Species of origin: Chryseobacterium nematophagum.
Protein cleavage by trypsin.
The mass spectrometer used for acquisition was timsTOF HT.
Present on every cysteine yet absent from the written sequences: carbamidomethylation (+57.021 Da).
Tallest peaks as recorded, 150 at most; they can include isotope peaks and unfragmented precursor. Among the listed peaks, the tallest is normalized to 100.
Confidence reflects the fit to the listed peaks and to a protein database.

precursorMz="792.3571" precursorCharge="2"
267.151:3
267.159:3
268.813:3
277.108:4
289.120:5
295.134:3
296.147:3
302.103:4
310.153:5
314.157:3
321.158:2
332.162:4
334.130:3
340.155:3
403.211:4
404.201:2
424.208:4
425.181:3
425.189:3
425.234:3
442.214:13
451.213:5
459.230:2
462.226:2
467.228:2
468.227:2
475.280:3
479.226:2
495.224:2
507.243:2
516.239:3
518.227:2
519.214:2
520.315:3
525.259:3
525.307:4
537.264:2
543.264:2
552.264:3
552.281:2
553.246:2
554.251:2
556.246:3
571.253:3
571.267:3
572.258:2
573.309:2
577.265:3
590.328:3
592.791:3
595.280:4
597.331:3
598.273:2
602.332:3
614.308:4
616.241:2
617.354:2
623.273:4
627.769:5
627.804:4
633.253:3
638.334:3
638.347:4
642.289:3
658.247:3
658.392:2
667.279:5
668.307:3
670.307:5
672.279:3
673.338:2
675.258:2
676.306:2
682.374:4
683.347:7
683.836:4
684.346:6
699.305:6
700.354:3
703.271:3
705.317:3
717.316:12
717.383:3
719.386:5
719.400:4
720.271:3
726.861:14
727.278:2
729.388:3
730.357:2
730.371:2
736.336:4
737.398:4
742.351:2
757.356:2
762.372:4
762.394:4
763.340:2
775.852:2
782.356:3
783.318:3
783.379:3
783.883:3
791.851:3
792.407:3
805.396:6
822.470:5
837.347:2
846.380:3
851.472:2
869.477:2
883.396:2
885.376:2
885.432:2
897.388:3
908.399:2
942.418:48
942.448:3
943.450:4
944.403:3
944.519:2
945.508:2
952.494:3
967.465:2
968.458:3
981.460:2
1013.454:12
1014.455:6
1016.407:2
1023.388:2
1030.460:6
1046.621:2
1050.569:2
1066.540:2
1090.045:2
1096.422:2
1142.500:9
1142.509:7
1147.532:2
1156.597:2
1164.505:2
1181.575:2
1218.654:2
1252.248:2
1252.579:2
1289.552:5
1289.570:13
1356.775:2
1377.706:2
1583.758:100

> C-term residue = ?
K, lysine.

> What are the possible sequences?
FFFEAPQYYDEK
Assignment confidence: 99%

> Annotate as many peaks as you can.
ion	m/z
y5	717.32
y7	942.42
y8	1013.45
y9	1142.50
y10	1289.57
b3	442.21
b4	571.25
b5	642.29
b8	1030.46
y5-H2O	699.31
b3-H2O	424.21
b4-H2O	553.25
a2	267.15
int. FFEA	495.22
b4 iso1	572.26
y8 iso1	1014.46

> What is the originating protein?
Glutamate--tRNA ligase (gltX, A0A3M7L6E8), residues 473 to 484.

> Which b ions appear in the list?
b3, b4, b5 and b8.

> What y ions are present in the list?
y5, y7, y8, y9 and y10.